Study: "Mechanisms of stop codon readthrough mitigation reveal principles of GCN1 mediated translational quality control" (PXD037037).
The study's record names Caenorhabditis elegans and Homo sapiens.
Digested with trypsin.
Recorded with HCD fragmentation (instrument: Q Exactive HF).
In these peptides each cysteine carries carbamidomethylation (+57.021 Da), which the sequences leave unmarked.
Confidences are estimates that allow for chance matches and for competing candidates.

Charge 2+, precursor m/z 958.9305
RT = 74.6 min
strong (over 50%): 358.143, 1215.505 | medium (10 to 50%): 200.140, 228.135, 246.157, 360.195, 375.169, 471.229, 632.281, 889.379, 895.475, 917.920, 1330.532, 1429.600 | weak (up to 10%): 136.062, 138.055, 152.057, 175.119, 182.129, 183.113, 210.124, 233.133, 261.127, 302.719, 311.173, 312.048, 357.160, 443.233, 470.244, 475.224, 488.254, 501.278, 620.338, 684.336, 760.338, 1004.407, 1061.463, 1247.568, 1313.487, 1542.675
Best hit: QVM[+15.9949]LVDPNDEQPCEAR
Match confidence: 99%
Alternative assignments: none
Modified residues: oxidation on M3 | Chemical formula: C77H125N23O30S2 | Error: +3.1 ppm | Bond coverage: 12 of 15 | Protein match: Large ribosomal subunit protein uL24m (mrpl-24, P91353) | Residues: 177-192 | Neutral mass: 1915.846 Da
Annotation: 175.12 (y1), 246.16 (y2), 632.28 (y5), 760.34 (y6), 889.38 (y7), 1004.41 (y8), 1215.51 (y10), 1330.53 (y11), 1429.60 (y12), 228.14 (b2), 375.17 (b3), 488.25 (b4), 1542.68 (b13), 1313.49 (y11-NH3), 210.12 (b2-H2O), 311.17 (b3-CH4SO), 357.16 (b3-H2O), 358.14 (b3-NH3), 470.24 (b4-H2O), 471.23 (b4-NH3), 684.34 (b6-H2O), 200.14 (a2), 233.13 (int M[+15.9949]L-CO), 261.13 (int M[+15.9949]L), 360.20 (int VM[+15.9949]L), 475.22 (int M[+15.9949]LVD)